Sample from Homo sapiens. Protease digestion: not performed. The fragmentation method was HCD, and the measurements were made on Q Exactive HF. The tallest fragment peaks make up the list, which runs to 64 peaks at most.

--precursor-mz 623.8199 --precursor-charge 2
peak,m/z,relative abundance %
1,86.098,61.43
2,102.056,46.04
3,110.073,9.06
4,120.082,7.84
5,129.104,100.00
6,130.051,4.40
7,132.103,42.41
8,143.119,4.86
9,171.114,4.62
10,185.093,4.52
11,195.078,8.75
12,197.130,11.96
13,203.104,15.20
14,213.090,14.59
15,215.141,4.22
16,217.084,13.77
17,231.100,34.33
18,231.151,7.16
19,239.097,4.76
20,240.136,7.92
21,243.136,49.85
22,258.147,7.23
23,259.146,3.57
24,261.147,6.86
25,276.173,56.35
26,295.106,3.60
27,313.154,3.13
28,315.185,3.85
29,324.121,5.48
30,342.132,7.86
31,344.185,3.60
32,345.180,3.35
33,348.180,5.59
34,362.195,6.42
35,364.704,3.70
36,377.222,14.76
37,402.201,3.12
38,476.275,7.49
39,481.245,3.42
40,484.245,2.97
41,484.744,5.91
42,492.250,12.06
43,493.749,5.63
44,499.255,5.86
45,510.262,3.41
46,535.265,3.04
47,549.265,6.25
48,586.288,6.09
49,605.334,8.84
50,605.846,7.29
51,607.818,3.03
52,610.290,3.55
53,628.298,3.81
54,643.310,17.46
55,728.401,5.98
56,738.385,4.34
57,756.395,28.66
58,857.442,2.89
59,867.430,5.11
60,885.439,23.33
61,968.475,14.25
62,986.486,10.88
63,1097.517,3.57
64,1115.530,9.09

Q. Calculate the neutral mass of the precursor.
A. 1245.625 Da, from (m/z − 1.00728) × 2.

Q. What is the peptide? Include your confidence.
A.
1. KESGPSGIETEL (99%)

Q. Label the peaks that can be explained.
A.
imm. L/I: 86.098
imm. E: 102.056
y1: 132.103
int GI-CO: 143.119
int GI: 171.114
int PS: 185.093
int ET-CO: 203.104
int ET-H2O: 213.090
int ES: 217.084
int ET: 231.100
b2-H2O: 240.136
y2-H2O: 243.136
b2: 258.147
y2: 261.147
b7-H2O^2+: 313.154
y3-H2O: 344.185
b3: 345.180
y3: 362.195
b4: 402.201
b5-H2O: 481.245
int PSGIE: 484.245
b10-H2O^2+: 484.744
b10^2+: 493.749
b5: 499.255
b11-H2O^2+: 549.265
b6: 586.288
b7: 643.310
a8: 728.401
b8-H2O: 738.385
b8: 756.395
a9: 857.442
b9-H2O: 867.430
b9: 885.439
b10-H2O: 968.475
b10: 986.486
b11-H2O: 1097.517
b11: 1115.530

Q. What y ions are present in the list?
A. y1, y2 and y3.